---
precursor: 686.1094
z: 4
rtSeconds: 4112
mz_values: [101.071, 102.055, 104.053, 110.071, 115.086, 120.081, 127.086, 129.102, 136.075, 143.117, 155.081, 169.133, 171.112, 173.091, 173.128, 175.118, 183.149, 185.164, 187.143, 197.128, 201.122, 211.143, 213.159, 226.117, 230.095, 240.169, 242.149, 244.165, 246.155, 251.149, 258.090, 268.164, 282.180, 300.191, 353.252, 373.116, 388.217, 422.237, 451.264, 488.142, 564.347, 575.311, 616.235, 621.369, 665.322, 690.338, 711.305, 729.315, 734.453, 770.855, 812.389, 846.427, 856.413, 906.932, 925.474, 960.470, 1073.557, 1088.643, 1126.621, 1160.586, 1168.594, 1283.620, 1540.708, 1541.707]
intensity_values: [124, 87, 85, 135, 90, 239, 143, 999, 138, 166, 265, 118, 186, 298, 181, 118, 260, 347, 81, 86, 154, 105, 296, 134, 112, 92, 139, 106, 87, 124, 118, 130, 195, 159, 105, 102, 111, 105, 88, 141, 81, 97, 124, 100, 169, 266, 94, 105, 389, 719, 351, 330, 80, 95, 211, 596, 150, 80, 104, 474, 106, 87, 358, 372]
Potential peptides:
#1 IGPIKPAGPVTAVPC[+57.0215]DDKIFYNSGPK, 90%
Monoisotopic mass: 2740.4258 Da | Error: -6.3 ppm | Backbone bonds with an ion: 11 of 25 | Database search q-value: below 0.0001 | Protein match: Tudor domain-containing protein 3 (TDRD3, Q9H7E2) | Position in protein: 507-532 | Protein's organism: Homo sapiens | Measured neutral mass: 2740.408 Da | Stretches of unproven order: I1-G2, I4-G8, P9-V13, P14-C15, D17-K18, Y21-N22, S23-G24, P25-K26
Fragment assignments: immonium F (120.081), y1-18 (129.102), immonium Y (136.075), a2 (143.117), b2 (171.112), internal PAG (226.117), a3 (240.169), y2 (244.165), b3 (268.164), internal PC[+57.0215]D (373.116), y4 (388.217), internal PAGPV (422.237), internal PC[+57.0215]DD (488.142), internal PIKPAG (564.347), internal PC[+57.0215]DDK (616.235), y6 (665.322), b8 (734.453), y13^2+ (770.855), y7 (812.389), y8 (925.474), y10 (1168.594), y11 (1283.620), y13 (1540.708), y13 isotope (1541.707)

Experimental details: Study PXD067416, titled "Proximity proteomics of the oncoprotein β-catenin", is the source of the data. The sample under study is from Homo sapiens. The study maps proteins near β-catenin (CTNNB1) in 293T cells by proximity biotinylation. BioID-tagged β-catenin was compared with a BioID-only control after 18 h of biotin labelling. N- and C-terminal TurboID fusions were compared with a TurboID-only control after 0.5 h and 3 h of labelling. Recorded for this sample: strain: HEK293T; material: cells, streptavidin pull-down of biotinylated proteins; treatment: biotin; dose: 500 µM biotin; time: 3 h biotin labelling; medium: DMEM with 10% fetal bovine serum. Digestion: trypsin. MS2 spectra: HCD, acquired on LTQ Orbitrap Velos.